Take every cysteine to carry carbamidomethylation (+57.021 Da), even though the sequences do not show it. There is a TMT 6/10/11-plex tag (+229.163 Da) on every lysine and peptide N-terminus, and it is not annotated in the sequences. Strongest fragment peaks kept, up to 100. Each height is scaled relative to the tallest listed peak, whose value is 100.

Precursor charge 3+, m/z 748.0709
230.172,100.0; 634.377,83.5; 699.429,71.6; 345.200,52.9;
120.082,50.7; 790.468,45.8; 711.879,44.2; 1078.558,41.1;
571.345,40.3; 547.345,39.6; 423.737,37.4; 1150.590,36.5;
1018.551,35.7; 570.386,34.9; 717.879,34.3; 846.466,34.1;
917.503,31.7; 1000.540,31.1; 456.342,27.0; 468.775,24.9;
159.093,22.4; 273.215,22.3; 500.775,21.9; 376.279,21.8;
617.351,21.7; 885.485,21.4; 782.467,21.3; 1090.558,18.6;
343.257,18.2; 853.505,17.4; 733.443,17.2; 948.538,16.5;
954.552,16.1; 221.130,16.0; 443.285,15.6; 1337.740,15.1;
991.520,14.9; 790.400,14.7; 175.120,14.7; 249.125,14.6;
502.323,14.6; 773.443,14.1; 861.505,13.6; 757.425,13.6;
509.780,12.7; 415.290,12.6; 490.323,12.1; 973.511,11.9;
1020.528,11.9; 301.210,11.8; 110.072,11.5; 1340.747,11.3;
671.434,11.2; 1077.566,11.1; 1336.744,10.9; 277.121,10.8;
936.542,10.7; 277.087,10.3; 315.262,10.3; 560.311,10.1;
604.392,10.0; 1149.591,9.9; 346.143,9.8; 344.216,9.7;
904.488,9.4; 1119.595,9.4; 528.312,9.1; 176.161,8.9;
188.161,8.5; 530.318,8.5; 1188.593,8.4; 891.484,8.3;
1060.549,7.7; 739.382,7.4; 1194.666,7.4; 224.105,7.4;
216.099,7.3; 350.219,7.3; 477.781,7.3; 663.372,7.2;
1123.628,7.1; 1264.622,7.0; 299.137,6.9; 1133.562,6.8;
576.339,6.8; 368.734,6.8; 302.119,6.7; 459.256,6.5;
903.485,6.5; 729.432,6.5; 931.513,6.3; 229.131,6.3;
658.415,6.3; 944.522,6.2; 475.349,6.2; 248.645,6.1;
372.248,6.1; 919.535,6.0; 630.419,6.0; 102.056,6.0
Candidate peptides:
1. ILNEM(ox)ATFESAGVSGKN (0.99)
Elemental formula: C91[13C]8H162N22[15N]2O32S; Calculated monoisotopic mass: 2241.1717 Da; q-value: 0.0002; Organism: Desulfitobacterium hafniense
Fragment assignments: 102.056 imm E, 120.082 imm F, 216.099 internal-SAG, 230.172 intact tag, 315.262 a1, 343.257 b1, 456.342 b2, 490.323 y2, 502.323 internal-SGK, 530.318 y3-17, 547.345 y3, 570.386 b3, 617.351 y4-17, 634.377 y4, 671.434 a4, 699.429 b4, 733.443 y5, 773.443 y6-17, 782.467 b5-64, 790.468 y6, 846.466 b5, 853.505 b6-64, 861.505 y7, 917.503 b6, 931.513 y8-17, 948.538 y8, 954.552 b7-64, 1000.540 b7-18, 1018.551 b7, 1060.549 y9-17

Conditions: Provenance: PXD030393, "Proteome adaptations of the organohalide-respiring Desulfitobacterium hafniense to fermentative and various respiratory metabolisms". organism=Desulfitobacterium hafniense DCB-2. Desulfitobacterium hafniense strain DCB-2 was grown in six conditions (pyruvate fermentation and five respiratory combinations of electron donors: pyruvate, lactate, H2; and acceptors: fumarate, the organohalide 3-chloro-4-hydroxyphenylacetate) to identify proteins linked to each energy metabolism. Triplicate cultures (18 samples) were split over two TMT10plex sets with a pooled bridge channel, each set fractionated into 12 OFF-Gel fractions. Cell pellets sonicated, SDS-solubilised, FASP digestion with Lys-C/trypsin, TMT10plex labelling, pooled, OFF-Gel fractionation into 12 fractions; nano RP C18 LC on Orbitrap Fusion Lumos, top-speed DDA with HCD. Sample conditions: strain: DCB-2; material: cells; extract: OFF-Gel peptide fraction; fraction: 02. Digestion protease: trypsin. Instrument used: Orbitrap Fusion Lumos. Fragmentation used: HCD.